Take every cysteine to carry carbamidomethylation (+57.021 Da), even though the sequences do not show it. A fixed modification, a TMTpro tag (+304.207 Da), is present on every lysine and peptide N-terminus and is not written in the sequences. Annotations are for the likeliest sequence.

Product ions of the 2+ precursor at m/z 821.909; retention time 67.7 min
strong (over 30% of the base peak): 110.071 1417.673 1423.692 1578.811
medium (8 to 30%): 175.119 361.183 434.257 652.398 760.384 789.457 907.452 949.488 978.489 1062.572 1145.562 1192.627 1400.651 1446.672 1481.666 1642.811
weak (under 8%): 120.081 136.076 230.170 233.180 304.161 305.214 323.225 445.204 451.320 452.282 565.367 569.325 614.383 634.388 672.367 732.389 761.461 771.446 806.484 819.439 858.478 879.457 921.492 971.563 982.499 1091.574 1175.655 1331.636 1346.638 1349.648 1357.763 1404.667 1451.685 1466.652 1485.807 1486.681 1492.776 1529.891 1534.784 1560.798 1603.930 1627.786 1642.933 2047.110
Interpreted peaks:
precursor 1642.81
b5 978.49
y9-CH4SO 1145.56
y1 175.12
b3 760.38
b4 907.45
b1 434.26
b7 1192.63
b6 1091.57
immonium F 120.08
a4 879.46
a3 732.39
y8-CH4SO 982.50
tag ion 305.21
y7-CH4SO 819.44
a2 569.33
y6-CH4SO 672.37
immonium Y 136.08
y2 304.16
Putative IDs: {"EYYFAITM[+15.9949]ER": "90%"}
Molecular formula: C69[13C]7H112N14[15N]2O22S; Calculated mass: 1641.8033 Da; Intensity explained: 23%; Bond coverage: 8 of 9; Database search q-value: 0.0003; Measured neutral mass: 1641.803 Da; Stretches of unproven order: none

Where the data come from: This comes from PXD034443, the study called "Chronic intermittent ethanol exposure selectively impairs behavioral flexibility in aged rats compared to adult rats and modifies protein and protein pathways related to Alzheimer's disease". Sample organism: Rattus norvegicus. Recorded for this sample: material: hippocampus; time: young adult (8 weeks old at start); tmt mix: ethanol gavage and water gavage rats; fraction: 24. Protein cleavage by trypsin. Instrument for these spectra: Q Exactive HF.